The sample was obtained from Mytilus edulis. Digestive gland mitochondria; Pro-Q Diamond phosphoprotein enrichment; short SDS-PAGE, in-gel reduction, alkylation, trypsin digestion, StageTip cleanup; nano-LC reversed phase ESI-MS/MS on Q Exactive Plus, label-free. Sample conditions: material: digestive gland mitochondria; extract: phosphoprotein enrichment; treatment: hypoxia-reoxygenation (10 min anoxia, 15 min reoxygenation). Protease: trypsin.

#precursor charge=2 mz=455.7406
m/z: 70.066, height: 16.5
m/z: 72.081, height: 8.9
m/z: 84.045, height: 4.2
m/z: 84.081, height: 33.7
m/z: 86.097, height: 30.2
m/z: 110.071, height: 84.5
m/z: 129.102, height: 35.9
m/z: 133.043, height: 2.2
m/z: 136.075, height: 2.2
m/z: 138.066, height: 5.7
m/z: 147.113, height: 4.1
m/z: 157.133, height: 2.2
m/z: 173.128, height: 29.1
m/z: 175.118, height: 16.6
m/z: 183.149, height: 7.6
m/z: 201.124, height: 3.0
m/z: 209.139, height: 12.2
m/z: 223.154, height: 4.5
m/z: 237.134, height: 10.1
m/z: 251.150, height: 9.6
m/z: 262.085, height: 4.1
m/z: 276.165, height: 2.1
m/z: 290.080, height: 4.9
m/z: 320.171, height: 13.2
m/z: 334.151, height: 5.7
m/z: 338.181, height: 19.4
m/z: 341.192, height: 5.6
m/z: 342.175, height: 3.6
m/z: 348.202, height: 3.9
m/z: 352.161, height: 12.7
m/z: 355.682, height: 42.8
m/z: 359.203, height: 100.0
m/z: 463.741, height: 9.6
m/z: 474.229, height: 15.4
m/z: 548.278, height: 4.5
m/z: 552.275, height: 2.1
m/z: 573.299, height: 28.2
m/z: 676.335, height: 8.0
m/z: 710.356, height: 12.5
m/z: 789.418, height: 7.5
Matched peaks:
* 70.066 = immonium P
* 72.081 = immonium V
* 86.097 = immonium L/I
* 110.071 = immonium H
* 173.128 = a2
* 175.118 = y1
* 201.124 = b2
* 209.139 = int. HV-CO
* 223.154 = int. LH-CO
* 237.134 = int. HV
* 251.150 = int. LH
* 320.171 = b3-H2O
* 338.181 = b3
* 341.192 = y3-H2O
* 342.175 = y3-NH3
* 352.161 = int. HVD
* 355.682 = y6++
* 359.203 = y3
* 474.229 = y4
* 552.275 = b5
* 573.299 = y5
* 710.356 = y6
First choice: SLHVDPSR
ID confidence: secure, 99%
Formula: C38H63N13O13; Calculated monoisotopic mass: 909.4668 Da; Intensity explained: 76%; From protein: Alpha/beta hydrolase fold-3 domain-containing protein (MEDL_12315, A0A8S3QRD0); Location: 216-223; Precursor neutral mass: 909.467 Da; Stretches of unproven order: S1-L2, P6-S7